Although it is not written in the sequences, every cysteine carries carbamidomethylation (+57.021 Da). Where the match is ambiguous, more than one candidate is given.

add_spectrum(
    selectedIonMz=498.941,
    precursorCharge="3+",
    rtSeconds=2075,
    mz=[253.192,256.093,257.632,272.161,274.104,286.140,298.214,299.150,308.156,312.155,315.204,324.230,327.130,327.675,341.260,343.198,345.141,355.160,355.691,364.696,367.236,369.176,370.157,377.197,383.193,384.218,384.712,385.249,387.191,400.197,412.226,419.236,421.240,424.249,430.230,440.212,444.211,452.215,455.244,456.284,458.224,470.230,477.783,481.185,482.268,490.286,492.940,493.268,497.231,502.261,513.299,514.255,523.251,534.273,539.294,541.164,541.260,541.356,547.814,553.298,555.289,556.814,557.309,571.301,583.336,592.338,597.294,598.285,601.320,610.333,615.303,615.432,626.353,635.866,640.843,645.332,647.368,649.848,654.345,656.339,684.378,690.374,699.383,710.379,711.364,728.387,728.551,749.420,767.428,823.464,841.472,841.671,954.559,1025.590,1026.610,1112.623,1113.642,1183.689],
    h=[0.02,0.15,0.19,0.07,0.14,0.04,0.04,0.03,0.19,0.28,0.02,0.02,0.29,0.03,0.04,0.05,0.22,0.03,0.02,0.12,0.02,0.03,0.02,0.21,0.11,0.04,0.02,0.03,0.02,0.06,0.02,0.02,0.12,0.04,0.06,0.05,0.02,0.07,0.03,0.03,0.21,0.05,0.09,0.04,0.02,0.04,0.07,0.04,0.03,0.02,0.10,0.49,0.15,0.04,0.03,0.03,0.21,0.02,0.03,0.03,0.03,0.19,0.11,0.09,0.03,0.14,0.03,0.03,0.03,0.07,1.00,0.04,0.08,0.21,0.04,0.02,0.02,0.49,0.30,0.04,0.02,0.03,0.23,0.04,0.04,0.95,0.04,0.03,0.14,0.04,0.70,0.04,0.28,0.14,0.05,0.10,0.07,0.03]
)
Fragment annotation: 256.093 -> internal-DAS-H2O, 257.632 -> y(4)^2, 272.161 -> internal-SAL, 274.104 -> internal-DAS, 286.140 -> internal-VDA, 298.214 -> internal-ALL, 299.150 -> y(5)-H2O^2, 308.156 -> y(5)^2, 312.155 -> b(3), 343.198 -> internal-ASAL, 345.141 -> internal-DASA, 355.691 -> y(6)-H2O^2, 364.696 -> y(6)^2, 370.157 -> internal-THM, 377.197 -> y(3), 383.193 -> b(4), 421.240 -> y(7)^2, 452.215 -> b(5)-H2O, 470.230 -> b(5), 477.783 -> y(8)^2, 492.940 -> p-H2O^3, 493.268 -> p-NH3^3, 497.231 -> y(4)-NH3, 513.299 -> y(9)^2, 514.255 -> y(4), 523.251 -> b(6)-H2O, 541.260 -> b(6), 547.814 -> y(10)-H2O^2, 556.814 -> y(10)^2, 583.336 -> y(11)-H2O^2, 592.338 -> y(11)^2, 597.294 -> y(5)-H2O, 615.303 -> y(5), 626.353 -> a(7), 640.843 -> y(12)-H2O^2, 649.848 -> y(12)^2, 654.345 -> b(7), 690.374 -> y(13)-H2O^2, 699.383 -> y(13)^2, 710.379 -> y(6)-H2O, 711.364 -> y(6)-NH3, 728.387 -> y(6), 749.420 -> b(8)-H2O, 767.428 -> b(8), 823.464 -> y(7)-H2O, 841.472 -> y(7), 954.559 -> y(8), 1025.590 -> y(9), 1112.623 -> y(10)
Plausible peptides:
* PVDASALLLTHMAR, 0.99
Molecular formula: C65H111N19O19S | Intensity explained: 78% | Cleavages seen: 11 of 13 | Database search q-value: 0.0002 | Source protein: Heat shock protein 70 family protein (MXAN_5323, Q1D1K0) | Protein positions: 126-139 | Protein's organism: Myxococcus xanthus | Cleavage: one end was not made by the enzyme

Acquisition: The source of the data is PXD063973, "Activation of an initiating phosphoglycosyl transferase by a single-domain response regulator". Material from Myxococcus xanthus DK 1622 was analysed. The sample: strain: DK1622 background; material: cells. Protease for the digest: trypsin. Recorded with HCD fragmentation (instrument: Orbitrap Exploris 480).